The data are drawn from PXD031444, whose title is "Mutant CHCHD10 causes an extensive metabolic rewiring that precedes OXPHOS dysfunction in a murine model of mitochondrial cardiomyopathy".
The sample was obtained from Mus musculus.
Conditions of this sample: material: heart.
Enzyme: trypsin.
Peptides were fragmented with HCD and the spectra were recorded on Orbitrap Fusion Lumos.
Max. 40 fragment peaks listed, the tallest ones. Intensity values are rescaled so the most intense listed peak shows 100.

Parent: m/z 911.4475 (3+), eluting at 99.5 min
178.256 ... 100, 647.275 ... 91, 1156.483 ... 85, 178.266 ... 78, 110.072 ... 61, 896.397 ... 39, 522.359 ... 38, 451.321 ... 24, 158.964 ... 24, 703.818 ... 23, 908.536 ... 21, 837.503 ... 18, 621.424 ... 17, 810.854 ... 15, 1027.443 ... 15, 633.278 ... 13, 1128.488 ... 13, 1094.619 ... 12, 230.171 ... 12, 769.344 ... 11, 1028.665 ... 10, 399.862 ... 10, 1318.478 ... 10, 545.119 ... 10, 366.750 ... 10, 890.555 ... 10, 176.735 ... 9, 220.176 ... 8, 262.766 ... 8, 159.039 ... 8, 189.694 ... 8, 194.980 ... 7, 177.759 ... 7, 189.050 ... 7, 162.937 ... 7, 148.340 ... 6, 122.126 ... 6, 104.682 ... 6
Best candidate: (tmtpro)-SEEMDMEHIMTWATDVAK(tmtpro)
Reliability: 0.99
Molecular formula: C105[13C]14H188N24[15N]4O38S3
Theoretical neutral mass: 2731.3153 Da
Precursor error: +2.0 ppm
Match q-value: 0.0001
Taxon: Mus musculus
Observed mass: 2731.321 Da
Matched peaks:
| m/z | ion |
|---|---|
| 110.07 | immonium H |
| 451.32 | y1 |
| 522.36 | y2 |
| 621.42 | y3 |
| 647.28 | b8^2 |
| 703.82 | b9^2 |
| 769.34 | b10^2 |
| 810.85 | b11-H2O^2 |
| 837.50 | y5 |
| 896.40 | b5 |
| 908.54 | y6 |
| 1027.44 | b6 |
| 1094.62 | y7 |
| 1128.49 | a7 |
| 1156.48 | b7 |